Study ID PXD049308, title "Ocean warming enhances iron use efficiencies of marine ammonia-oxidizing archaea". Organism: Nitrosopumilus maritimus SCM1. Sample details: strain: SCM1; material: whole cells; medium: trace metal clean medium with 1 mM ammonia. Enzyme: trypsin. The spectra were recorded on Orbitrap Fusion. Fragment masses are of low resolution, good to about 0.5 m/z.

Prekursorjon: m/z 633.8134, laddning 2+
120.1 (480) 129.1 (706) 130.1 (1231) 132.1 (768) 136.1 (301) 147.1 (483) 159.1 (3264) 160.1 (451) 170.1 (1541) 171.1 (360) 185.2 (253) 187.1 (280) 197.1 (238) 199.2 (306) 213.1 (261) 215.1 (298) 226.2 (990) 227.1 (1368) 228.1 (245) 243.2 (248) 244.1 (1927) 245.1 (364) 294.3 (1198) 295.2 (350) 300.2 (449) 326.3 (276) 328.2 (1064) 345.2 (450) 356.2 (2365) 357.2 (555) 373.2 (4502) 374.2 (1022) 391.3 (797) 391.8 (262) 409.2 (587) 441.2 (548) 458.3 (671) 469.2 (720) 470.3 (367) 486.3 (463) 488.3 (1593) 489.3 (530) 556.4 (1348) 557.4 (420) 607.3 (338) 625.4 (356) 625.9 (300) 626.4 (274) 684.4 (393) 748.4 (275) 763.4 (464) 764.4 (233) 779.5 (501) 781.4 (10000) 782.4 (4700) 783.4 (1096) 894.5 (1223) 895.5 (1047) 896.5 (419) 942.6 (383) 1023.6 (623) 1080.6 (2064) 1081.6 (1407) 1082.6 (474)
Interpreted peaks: 120.1 -> imm F; 129.1 -> y1-H2O; 130.1 -> y1-NH3; 147.1 -> y1; 226.2 -> b2-H2O; 227.1 -> b2-NH3; 244.1 -> b2; 294.3 -> y2; 345.2 -> a3; 356.2 -> b3-NH3; 357.2 -> b3-NH3 13C; 373.2 -> b3; 374.2 -> b3 13C; 409.2 -> y3; 458.3 -> a4; 486.3 -> b4; 556.4 -> y4; 557.4 -> y4 13C; 684.4 -> y5; 763.4 -> y6-H2O; 781.4 -> y6; 782.4 -> y6 13C; 894.5 -> y7; 1023.6 -> y8; 1080.6 -> y9; 1081.6 -> y9 13C
Possible peptides: {"WGEIPQFDFK": "99%"}
Chemical formula: C62H83N13O16
Theoretical neutral mass: 1265.6081 Da
Explained intensity: 66%
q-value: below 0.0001
Species: Nitrosopumilus maritimus
Precursor neutral mass: 1265.612 Da